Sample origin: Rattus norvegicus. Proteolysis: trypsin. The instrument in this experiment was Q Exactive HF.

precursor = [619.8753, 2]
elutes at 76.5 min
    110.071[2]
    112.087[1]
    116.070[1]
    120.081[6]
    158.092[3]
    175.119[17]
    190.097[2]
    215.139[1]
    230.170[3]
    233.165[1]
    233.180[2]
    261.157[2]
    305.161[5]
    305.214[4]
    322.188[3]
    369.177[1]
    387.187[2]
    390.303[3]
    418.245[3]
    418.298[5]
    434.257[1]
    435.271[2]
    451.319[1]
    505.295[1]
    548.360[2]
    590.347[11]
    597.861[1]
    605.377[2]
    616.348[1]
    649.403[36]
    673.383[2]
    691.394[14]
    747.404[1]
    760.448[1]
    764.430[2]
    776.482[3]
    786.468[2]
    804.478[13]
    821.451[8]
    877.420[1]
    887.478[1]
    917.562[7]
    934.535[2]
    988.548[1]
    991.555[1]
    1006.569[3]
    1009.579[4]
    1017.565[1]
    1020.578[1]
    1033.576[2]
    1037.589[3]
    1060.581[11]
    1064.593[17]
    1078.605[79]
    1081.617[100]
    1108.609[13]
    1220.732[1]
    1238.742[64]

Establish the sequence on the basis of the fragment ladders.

With m/z 619.8753 and charge 2+, the precursor has a neutral mass of 1237.736 Da.

y ions read from the C-terminal end; the starting point is water plus a proton (19.018):
y1 175.119: +156.101 = R
y2 322.188: +147.069 = F
y3 435.271: +113.083 = L/I
y4 548.360: +113.089 = L/I
y5 649.403: +101.043 = T
y6 764.430: +115.027 = D
y7 821.451: +57.021 = G
Gap between the last y ion and the whole peptide (MH+): 417.29 = L/I with the terminal +304.21

b fragments, read from the N-terminus, starting with one proton (1.007):
b1 418.298: +417.291 = L/I with the terminal +304.21
b3 590.347: +172.049 = a gap that fits D + G (order open)
b4 691.394: +101.047 = T
b5 804.478: +113.084 = L/I
b6 917.562: +113.084 = L/I
Delta (MH+ - H2O - last b): 303.17 = a gap that fits F + R (order open)

Peptide matched to the spectrum: [+304.2071]-IGDTILFR, computed mass 1237.736 Da. The steps do not tell L from I, so the letters chosen there are not shown by the ladders.

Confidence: 0.99
Ion assignments: y1 = 175.119 | y2 = 322.188 | y3 = 435.271 | y4 = 548.360 | y5 = 649.403 | y6 = 764.430 | y7 = 821.451 | b1 = 418.298 | b3 = 590.347 | b4 = 691.394 | b5 = 804.478 | b6 = 917.562 | y1-NH3 = 158.092 | y2-NH3 = 305.161 | y3-NH3 = 418.245 | y6-NH3 = 747.404 | b4-H2O = 673.383 | b5-H2O = 786.468 | a1 = 390.303 | a5 = 776.482 | precursor = 1238.742 | internal GDTI = 387.187 | imm(R-NH3) = 112.087 | imm(F) = 120.081 | cleaved tag = 305.214